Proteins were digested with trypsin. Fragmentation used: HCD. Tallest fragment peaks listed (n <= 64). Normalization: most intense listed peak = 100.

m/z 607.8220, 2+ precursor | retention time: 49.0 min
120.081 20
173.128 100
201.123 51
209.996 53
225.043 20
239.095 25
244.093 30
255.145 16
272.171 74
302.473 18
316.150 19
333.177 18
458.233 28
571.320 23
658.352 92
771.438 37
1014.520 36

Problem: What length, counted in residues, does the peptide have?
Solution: Length: 11 residues.

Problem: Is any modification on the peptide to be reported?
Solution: Nope.

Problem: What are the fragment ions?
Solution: y2 +PR at 272.171, y4 +GE at 458.233, y5 +L at 571.320, y6 +S at 658.352, y7 +L at 771.438, y9 +DQ at 1014.520, b2 +SL at 201.123, b3 +D at 316.150, y2-NH3 at 255.145, a2 at 173.128, internal DQ at 244.093

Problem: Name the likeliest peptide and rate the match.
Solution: SLDQLSLGEPR - 0.99

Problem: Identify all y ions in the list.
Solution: y2, y4, y5, y6, y7 and y9.

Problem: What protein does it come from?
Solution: Cytochrome c oxidase subunit 2 (ctc-2, P24894, Caenorhabditis elegans), residues 127 to 137.

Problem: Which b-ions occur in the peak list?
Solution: b2 and b3.